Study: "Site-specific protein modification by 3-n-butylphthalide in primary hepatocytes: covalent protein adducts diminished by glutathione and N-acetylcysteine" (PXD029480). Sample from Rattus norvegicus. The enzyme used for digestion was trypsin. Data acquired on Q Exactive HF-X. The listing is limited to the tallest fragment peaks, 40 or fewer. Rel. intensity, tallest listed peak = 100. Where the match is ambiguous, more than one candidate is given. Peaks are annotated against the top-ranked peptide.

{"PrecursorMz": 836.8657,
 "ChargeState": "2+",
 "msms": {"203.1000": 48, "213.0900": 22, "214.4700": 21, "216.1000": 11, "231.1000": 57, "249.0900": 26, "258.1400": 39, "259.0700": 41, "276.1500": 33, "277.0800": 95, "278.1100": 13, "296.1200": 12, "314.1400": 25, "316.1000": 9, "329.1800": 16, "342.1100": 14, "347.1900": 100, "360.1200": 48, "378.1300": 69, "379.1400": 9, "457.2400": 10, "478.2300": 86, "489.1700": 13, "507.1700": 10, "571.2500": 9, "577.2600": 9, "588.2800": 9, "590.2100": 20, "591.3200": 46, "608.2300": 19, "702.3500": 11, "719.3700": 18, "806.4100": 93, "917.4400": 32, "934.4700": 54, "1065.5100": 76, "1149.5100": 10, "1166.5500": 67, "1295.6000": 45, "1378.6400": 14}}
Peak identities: a2 = 203.10; b2-H2O = 213.09; internal QS = 216.10; b2 = 231.10; y2-H2O = 258.14; y2 = 276.15; y3-H2O = 329.18; y3 = 347.19; b3-H2O = 360.12; b3 = 378.13; internal QSQL = 457.24; y4 = 478.23; b4-H2O = 489.17; b4 = 507.17; b5-H2O = 590.21; y5 = 591.32; b5 = 608.23; y6-NH3 = 702.35; y6 = 719.37; y7 = 806.41; y8-NH3 = 917.44; y8 = 934.47; y9 = 1065.51; y10-NH3 = 1149.51; y10 = 1166.55; y11 = 1295.60; y12-CH4SO = 1378.64
Proposed peptide: TEM(ox)ETMQSQLMAEK (99%)
PTMs: oxidation on M3
Chemical formula: C66H113N17O27S3
Theoretical neutral mass: 1671.7154 Da
Error: +0.9 ppm
Protein match: Myosin-9 (Myh9, Q62812)
Location: 869-882
Taxon: Rattus norvegicus
Order not fixed by the main ion series: T1-E2, E13-K14